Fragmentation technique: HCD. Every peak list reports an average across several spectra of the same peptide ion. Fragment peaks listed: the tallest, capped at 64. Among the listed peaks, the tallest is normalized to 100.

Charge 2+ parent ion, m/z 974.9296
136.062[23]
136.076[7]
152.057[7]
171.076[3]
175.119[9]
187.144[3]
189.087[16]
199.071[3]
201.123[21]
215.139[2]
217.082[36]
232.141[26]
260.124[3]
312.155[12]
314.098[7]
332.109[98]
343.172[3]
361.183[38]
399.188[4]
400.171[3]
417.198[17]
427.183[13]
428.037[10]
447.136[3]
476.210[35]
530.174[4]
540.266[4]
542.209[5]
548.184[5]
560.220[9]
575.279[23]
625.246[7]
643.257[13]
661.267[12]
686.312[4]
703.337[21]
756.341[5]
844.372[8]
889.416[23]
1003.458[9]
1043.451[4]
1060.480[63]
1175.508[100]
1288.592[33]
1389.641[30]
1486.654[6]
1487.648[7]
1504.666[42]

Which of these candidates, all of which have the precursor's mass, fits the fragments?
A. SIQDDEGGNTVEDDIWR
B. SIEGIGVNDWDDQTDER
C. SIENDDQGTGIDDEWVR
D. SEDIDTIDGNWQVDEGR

Best fit: D
Number of matched b and y ions: 2 for A, 2 for B, 2 for C and 16 for D.

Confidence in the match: 99%
Peak identities: y1 (175.119); internal TI-CO (187.144); a2 (189.087); b2-H2O (199.071); internal TI (215.139); b2 (217.082); y2 (232.141); b3-H2O (314.098); b3 (332.109); y3-H2O (343.172); y3 (361.183); b4-H2O (427.183); y4 (476.210); b5-H2O (542.209); b5 (560.220); y5 (575.279); b6-H2O (643.257); b6 (661.267); y6-NH3 (686.312); y6 (703.337); b7-H2O (756.341); y7 (889.416); y8 (1003.458); y10 (1175.508); y11 (1288.592); y12 (1389.641); y13-H2O (1486.654); y13-NH3 (1487.648); y13 (1504.666)